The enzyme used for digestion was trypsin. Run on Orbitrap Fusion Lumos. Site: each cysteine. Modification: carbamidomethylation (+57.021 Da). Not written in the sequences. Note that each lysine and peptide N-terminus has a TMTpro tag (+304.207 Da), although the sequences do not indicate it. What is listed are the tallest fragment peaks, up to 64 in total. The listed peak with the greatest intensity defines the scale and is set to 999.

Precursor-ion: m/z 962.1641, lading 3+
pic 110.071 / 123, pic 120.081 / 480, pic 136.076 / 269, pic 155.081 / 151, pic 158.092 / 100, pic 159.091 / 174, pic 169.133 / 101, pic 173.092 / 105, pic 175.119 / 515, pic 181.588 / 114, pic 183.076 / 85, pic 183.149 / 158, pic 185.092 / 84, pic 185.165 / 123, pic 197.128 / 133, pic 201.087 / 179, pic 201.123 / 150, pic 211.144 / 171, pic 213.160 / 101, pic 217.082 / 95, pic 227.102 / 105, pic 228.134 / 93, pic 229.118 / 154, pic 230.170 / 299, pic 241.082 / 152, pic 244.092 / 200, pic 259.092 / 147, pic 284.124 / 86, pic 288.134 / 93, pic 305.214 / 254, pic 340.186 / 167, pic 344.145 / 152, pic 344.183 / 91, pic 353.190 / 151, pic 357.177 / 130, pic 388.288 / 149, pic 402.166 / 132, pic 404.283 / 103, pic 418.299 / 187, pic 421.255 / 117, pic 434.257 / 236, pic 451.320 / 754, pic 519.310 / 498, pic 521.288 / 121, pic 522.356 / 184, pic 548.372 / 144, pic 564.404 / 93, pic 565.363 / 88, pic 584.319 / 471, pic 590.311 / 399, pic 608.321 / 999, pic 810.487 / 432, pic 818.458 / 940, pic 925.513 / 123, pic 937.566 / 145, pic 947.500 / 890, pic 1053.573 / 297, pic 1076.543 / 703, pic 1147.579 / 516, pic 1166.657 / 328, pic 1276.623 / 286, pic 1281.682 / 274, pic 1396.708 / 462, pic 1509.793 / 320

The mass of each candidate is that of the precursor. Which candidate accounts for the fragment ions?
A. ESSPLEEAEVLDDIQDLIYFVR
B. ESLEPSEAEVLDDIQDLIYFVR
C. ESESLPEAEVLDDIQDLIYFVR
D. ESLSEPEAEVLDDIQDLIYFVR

A

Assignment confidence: 99%
Fragment annotation:
120.081 imm F
136.076 imm Y
158.092 y1-NH3
173.092 EA-CO internal
175.119 y1
183.076 EA-H2O internal
183.149 PL-CO internal
185.092 SP internal
185.165 VL-CO internal
201.087 EA internal
201.123 EV-CO internal
211.144 PL internal
213.160 VL internal
229.118 EV internal
241.082 EE-H2O internal
244.092 QD internal
259.092 EE internal
305.214 cleaved tag
340.186 PLE internal
344.145 LDD internal
357.177 DIQ internal
421.255 y3
434.257 b1
521.288 b2
584.319 y4
590.311 b3-H2O
608.321 b3
810.487 y6
818.458 b5
925.513 y7
947.500 b6
1053.573 y8
1076.543 b7
1147.579 b8
1166.657 y9
1276.623 b9
1281.682 y10
1396.708 y11
1509.793 y12